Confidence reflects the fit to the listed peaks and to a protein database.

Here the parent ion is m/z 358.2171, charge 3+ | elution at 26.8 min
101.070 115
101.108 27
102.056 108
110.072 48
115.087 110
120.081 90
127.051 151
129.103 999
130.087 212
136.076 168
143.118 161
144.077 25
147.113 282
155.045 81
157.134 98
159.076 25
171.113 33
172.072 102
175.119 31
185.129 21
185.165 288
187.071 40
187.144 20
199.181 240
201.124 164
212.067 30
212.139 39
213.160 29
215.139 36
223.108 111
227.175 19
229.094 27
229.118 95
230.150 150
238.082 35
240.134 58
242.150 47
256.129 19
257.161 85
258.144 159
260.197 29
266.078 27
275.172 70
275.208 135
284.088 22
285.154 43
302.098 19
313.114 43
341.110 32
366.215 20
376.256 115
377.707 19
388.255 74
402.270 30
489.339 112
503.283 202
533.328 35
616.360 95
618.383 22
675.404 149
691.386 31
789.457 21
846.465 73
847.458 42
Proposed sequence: LLGNGELTKK
ID confidence: 0.99
Elemental formula: C47H85N13O15; Calculated mass: 1071.6288 Da; Explained intensity: 42%; Protein: Large ribosomal subunit protein uL15 (rplO, A0A0B7GXM8); Residues: 113-122; Precursor neutral mass: 1071.629 Da; Order taken from the database: G3-N4
Explained peaks: 147.113 y1, 275.208 y2, 376.256 y3, 489.339 y4, 618.383 y5, 675.404 y6, 846.465 y8, 227.175 b2, 129.103 y1-H2O, 130.087 y1-NH3, 199.181 a2, 229.094 internal GNG, 285.154 internal LGN, 101.108 imm. K, 102.056 imm. E

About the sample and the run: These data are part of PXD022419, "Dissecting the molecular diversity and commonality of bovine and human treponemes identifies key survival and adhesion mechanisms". Experimental condition: material: cell pellet. The protein sample was treated with trypsin for digestion. MS/MS acquired on Q Exactive.